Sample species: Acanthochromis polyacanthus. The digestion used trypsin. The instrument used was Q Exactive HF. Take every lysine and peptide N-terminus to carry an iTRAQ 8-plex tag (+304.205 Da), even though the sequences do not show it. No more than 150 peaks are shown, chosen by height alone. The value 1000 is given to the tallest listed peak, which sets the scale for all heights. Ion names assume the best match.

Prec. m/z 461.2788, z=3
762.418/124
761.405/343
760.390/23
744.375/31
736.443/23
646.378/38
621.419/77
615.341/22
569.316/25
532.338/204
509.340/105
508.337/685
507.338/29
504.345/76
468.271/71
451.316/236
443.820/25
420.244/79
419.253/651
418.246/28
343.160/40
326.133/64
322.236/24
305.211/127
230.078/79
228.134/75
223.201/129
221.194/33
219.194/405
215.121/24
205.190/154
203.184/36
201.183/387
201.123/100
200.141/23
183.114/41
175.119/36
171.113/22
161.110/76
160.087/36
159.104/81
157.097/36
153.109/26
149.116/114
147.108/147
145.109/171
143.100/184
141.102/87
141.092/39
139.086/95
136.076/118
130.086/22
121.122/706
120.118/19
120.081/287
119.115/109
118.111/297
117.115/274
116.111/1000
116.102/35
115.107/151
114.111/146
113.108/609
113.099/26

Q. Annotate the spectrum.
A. 451.316 y1 +K, 508.337 y2 +G, 621.419 y3 +L, 736.443 y4 +D, 419.253 b1 +N, 532.338 b2 +L, 646.378 b3 +N, 761.405 b4 +D, 744.375 b4-NH3, 504.345 a2, 171.113 internal-LG, 228.134 internal-LN, 230.078 internal-ND, 343.160 internal-LND, 305.211 tag ion, 113.108 reporter, 114.111 reporter, 115.107 reporter, 116.102 reporter, 116.111 reporter, 117.115 reporter, 118.111 reporter, 119.115 reporter, 120.118 reporter, 121.122 reporter, 509.340 y2 iso1

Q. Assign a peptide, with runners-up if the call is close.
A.
  NLNDLGK, high, 99%

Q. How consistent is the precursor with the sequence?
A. By calculation the m/z is 461.2802, which means an error of -2.9 ppm.